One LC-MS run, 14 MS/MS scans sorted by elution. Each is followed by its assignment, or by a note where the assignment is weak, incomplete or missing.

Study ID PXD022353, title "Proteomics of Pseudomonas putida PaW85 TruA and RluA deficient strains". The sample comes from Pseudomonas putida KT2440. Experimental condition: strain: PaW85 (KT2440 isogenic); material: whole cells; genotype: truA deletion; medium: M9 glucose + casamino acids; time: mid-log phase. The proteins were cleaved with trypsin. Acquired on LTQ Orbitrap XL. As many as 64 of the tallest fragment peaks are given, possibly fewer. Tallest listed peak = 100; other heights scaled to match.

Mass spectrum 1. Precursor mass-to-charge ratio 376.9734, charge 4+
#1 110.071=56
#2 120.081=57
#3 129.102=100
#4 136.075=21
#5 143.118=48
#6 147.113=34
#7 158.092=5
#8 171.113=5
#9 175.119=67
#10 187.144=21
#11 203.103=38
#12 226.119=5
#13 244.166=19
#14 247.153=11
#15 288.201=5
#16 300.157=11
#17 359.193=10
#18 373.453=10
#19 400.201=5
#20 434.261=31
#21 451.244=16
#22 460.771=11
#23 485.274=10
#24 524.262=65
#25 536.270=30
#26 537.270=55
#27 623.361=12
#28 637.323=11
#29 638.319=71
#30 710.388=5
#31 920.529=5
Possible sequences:
1. VAGIDKPLSPHTLR selected as M+1 (0.85)
2. anything else (0.15)
Backbone bonds with an ion: 6 of 13
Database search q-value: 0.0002
Fragment matches:
| m/z | ion |
|---|---|
| 175.119 | y1 |
| 110.071 | imm H |
| 143.118 | a2 |
| 623.361 | y5 |
| 460.771 | y8 2+ |
| 920.529 | y8 |
| 158.092 | y1-NH3 |
| 710.388 | y6 |
| 171.113 | b2 |
| 288.201 | y2 |

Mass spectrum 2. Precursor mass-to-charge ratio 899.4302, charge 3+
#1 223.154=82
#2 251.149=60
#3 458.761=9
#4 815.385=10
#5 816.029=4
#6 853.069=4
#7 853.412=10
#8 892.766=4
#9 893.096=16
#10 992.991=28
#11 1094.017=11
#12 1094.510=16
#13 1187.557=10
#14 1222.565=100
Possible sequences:
1. HIAADSDHQATSNLSDDERTELLR selected as M+2 (0.60)
2. anything else (0.40)
Fragment matches:
| m/z | ion |
|---|---|
| 1222.565 | y22 2+ |
| 223.154 | a2 |
| 251.149 | b2 |
| 992.991 | y17 2+ |
| 893.096 | precursor-NH3 3+ |
| 1094.510 | y19 2+ 13C |
| 1094.017 | y19 2+ |
| 815.385 | y22 3+ |
| 458.761 | y7 2+ |
| 853.069 | y23 3+ |
| 892.766 | precursor-H2O 3+ |

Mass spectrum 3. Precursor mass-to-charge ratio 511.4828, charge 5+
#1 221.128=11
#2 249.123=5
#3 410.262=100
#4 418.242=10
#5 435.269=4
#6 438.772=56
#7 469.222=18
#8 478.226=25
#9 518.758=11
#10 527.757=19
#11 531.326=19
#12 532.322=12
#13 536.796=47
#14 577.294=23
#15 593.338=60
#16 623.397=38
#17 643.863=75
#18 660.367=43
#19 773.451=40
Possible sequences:
1. SVSKADEHTVVITLSRPEAPFLR selected as M+1 (0.90)
Backbone bonds with an ion: 8 of 22
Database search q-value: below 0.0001
Fragment matches:
| m/z | ion |
|---|---|
| 643.863 | y11 2+ |
| 593.338 | y10 2+ |
| 536.796 | y9 2+ |
| 478.226 | b9 2+ |
| 577.294 | b11 2+ |
| 527.757 | b10 2+ |
| 469.222 | b9-H2O 2+ |
| 532.322 | y4 |
| 518.758 | b10-H2O 2+ |
| 418.242 | y3-NH3 |
| 435.269 | y3 |

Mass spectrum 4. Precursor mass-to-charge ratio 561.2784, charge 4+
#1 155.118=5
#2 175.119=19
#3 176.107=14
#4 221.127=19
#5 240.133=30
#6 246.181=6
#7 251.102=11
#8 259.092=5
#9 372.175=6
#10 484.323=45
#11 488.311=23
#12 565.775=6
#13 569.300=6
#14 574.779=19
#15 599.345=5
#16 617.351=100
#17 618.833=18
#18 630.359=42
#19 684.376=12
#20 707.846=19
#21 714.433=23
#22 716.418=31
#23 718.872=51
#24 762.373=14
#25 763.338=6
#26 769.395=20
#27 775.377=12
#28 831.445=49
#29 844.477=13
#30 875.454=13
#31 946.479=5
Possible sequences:
1. EKFEKGEVSNFDDVEELVK selected as M+1 (0.90)
Backbone bonds with an ion: 7 of 18
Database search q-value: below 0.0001
Fragment matches:
| m/z | ion |
|---|---|
| 617.351 | y5 |
| 831.445 | y7 |
| 716.418 | y6 |
| 240.133 | b2-H2O |
| 488.311 | y4 |
| 574.779 | b10 2+ |
| 565.775 | b10-H2O 2+ |
| 763.338 | b13 2+ |
| 372.175 | EEL internal |
| 246.181 | y2 |
| 599.345 | y5-H2O |
| 259.092 | EE internal |
| 946.479 | y8 |

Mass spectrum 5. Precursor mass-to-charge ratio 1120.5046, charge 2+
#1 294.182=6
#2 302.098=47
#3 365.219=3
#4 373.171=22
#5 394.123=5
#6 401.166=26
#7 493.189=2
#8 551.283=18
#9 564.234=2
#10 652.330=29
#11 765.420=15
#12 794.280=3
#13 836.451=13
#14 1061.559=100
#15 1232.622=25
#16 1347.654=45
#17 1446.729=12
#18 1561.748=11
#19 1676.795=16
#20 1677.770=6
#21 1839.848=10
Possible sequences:
1. ADDVYDDVN[Deamidated]GNPQALTGEAFK (0.98)
Backbone bonds with an ion: 14 of 20
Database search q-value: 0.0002
Fragment matches:
| m/z | ion |
|---|---|
| 1061.559 | y10 |
| 302.098 | b3 |
| 1347.654 | y13 |
| 652.330 | y6 |
| 401.166 | b4 |
| 1232.622 | y12 |
| 373.171 | a4 |
| 551.283 | y5 |
| 1676.795 | y16 |
| 765.420 | y7 |
| 836.451 | y8 |
| 1446.729 | y14 |
| 1561.748 | y15 |
| 1839.848 | y17 |
| 294.182 | y2 |
| 394.123 | YDD internal |
| 794.280 | b7 |
| 365.219 | y3 |
| 564.234 | b5 |
| 493.189 | DDVY internal |

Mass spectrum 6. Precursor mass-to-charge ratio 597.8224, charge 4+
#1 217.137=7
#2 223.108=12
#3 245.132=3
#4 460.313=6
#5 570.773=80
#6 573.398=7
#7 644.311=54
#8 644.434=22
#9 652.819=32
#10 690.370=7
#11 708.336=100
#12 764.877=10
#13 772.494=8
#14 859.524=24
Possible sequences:
1. RKERPQDDDFQLSQALSLLK selected as M+1 (0.90)
Backbone bonds with an ion: 8 of 19
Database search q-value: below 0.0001
Fragment matches:
| m/z | ion |
|---|---|
| 708.336 | b11 2+ |
| 570.773 | b9 2+ |
| 644.311 | b10 2+ |
| 859.524 | y8 |
| 644.434 | y6 |
| 764.877 | b12 2+ |
| 772.494 | y7 |
| 573.398 | y5 |
| 460.313 | y4 |

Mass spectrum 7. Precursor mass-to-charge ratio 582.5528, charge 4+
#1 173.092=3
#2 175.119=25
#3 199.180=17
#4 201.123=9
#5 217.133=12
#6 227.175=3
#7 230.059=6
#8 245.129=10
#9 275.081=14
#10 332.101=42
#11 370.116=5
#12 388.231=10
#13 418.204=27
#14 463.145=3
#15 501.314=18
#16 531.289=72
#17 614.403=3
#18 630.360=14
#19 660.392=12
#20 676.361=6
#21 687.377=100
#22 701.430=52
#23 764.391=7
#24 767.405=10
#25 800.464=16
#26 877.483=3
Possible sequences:
1. C[Carbamidomethyl]NGMPELHKLTPFLGVLQDR selected as M+2 (0.90)
Backbone bonds with an ion: 9 of 19
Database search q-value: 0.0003
Fragment matches:
| m/z | ion |
|---|---|
| 687.377 | y6 |
| 531.289 | y4 |
| 332.101 | b3 |
| 418.204 | y3 |
| 175.119 | y1 |
| 800.464 | y7 |
| 630.360 | y5 |
| 275.081 | b2 |
| 217.133 | PF-CO internal |
| 245.129 | PF internal |
| 463.145 | b4 |

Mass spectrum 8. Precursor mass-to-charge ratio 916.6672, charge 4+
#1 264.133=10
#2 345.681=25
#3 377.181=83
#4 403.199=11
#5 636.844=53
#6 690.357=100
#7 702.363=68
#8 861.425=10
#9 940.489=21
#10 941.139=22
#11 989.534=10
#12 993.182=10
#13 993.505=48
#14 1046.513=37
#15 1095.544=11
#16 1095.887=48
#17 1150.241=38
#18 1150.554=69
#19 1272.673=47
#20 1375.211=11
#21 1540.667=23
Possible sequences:
1. QYGVDAFIDVHGDEEIPHVFTAAC[Carbamidomethyl]EGNPGYTPR selected as M+2 (0.25)
2. Q[Deamidated]YGVDAFIDVHGDEEIPHVFTAAC[Carbamidomethyl]EGNPGYTPR selected as M+1 (0.20)
3. QYGVDAFIDVHGDEEIPHVFTAAC[Carbamidomethyl]EGN[Deamidated]PGYTPR selected as M+1 (0.10)
4. anything else (0.45)
A deamidated peptide is hard to tell from a heavier isotope of the unmodified one.
Fragment matches for the leading candidate:
| m/z | ion |
|---|---|
| 690.357 | y6 |
| 345.681 | y6 2+ |
| 1540.667 | y14 |
| 861.425 | y8 |
| 264.133 | a2 |

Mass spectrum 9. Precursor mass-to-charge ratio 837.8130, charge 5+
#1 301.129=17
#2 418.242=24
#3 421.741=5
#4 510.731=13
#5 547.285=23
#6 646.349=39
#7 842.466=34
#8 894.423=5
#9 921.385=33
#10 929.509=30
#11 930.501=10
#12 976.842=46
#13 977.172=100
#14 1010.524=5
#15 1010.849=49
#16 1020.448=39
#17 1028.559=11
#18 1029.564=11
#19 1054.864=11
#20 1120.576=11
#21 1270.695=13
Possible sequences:
1. YHQGFSSNVMTTGGEVHLAMAFNPSHLEIVSPVVEGSVR selected as M+1 (0.80)
2. YHQGFSSNVMTTGGEVHLAMAFN[Deamidated]PSHLEIVSPVVEGSVR (0.05)
A deamidated peptide is hard to tell from a heavier isotope of the unmodified one.
Fragment matches for the leading candidate:
| m/z | ion |
|---|---|
| 646.349 | y6 |
| 1020.448 | b9 |
| 842.466 | y8 |
| 921.385 | b8 |
| 929.509 | y9 |
| 418.242 | y4 |
| 547.285 | y5 |
| 301.129 | b2 |
| 510.731 | b9 2+ |
| 1270.695 | y12 |
| 1029.564 | y10 13C |
| 1028.559 | y10 |
| 1010.524 | y19-NH3 2+ |
| 421.741 | y8 2+ |

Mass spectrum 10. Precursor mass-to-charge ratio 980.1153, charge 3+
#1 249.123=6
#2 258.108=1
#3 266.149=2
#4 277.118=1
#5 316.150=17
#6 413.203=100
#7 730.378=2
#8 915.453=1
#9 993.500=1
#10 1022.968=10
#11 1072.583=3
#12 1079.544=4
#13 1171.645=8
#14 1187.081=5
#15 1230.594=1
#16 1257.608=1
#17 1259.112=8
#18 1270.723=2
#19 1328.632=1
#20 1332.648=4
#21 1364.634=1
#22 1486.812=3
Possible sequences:
1. FLQAEMDKFFAGEEYAQAEGYVPPAE selected as M+1 (0.60)
2. anything else (0.40)
Fragment matches:
| m/z | ion |
|---|---|
| 413.203 | y4 |
| 316.150 | y3 |
| 266.149 | PPA internal |
| 1257.608 | b10 |
| 1328.632 | b11 |
| 258.108 | AGE internal |

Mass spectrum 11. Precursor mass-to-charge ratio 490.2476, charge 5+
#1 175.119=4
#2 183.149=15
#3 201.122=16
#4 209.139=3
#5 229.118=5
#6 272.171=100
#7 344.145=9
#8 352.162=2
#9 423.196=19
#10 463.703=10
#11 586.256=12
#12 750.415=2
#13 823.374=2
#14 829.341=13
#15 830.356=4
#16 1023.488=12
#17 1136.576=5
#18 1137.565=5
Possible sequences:
1. HVDAYAGDPILSLMETFKADPR selected as M+1 (0.90)
Backbone bonds with an ion: 7 of 21
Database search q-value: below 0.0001
Fragment matches:
| m/z | ion |
|---|---|
| 272.171 | y2 |
| 423.196 | b4 |
| 201.122 | LS internal |
| 829.341 | b8 |
| 586.256 | b5 |
| 463.703 | b9 2+ |
| 175.119 | y1 |
| 209.139 | a2 |
| 352.162 | b3 |

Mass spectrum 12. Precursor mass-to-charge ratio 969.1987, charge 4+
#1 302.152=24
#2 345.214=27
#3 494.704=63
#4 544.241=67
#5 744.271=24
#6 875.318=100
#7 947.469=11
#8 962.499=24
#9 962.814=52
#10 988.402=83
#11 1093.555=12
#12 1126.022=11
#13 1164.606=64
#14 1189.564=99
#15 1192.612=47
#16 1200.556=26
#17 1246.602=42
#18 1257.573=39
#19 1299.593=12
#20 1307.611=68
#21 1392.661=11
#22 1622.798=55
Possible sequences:
1. QAGADDADMLVAVTNSDETNMVAC[Carbamidomethyl]QVAYSLFHTPTK selected as M+3 (0.85)
2. anything else (0.15)
Backbone bonds with an ion: 9 of 35
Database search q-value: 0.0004
Fragment matches:
| m/z | ion |
|---|---|
| 875.318 | b9 |
| 988.402 | b10 |
| 1307.611 | y23 2+ |
| 1164.606 | y10 |
| 1622.798 | y14 |
| 1257.573 | b13 |
| 345.214 | y3 |
| 744.271 | b8 |
| 302.152 | MVA internal |
| 1093.555 | y9 |
| 1392.661 | y25 2+ |

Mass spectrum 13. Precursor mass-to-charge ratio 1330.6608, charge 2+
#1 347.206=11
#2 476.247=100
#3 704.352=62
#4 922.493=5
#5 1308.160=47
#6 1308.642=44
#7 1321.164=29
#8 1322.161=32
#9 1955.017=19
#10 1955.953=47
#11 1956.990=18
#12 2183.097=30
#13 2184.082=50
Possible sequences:
1. TALAQYRELAAFAQFASDLDEATR selected as M+2 (0.55)
2. anything else (0.45)
Fragment matches:
| m/z | ion |
|---|---|
| 476.247 | y4 |
| 704.352 | y6 |
| 2183.097 | b20 |
| 1321.164 | precursor-NH3 2+ |
| 347.206 | y3 |

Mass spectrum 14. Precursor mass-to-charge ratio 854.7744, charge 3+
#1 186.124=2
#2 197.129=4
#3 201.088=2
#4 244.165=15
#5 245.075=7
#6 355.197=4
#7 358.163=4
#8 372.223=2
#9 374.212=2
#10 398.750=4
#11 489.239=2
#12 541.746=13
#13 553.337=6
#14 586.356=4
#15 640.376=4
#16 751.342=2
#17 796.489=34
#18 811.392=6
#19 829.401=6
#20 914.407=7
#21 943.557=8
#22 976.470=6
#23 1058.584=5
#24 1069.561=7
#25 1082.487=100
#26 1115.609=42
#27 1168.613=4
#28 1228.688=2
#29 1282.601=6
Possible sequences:
1. VSQADGGTLFLDEIGDFPLTLQPK selected as M+1 (0.90)
Backbone bonds with an ion: 10 of 23
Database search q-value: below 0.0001
Fragment matches:
| m/z | ion |
|---|---|
| 1115.609 | y10 |
| 796.489 | y7 |
| 244.165 | y2 |
| 943.557 | y8 |
| 245.075 | DE internal |
| 811.392 | b9-H2O |
| 976.470 | b10 |
| 829.401 | b9 |
| 553.337 | PLTLQ internal |
| 1058.584 | y9 |
| 586.356 | y5 |
| 398.750 | y7 2+ |
| 355.197 | y3-NH3 |
| 372.223 | y3 |
| 1228.688 | y11 |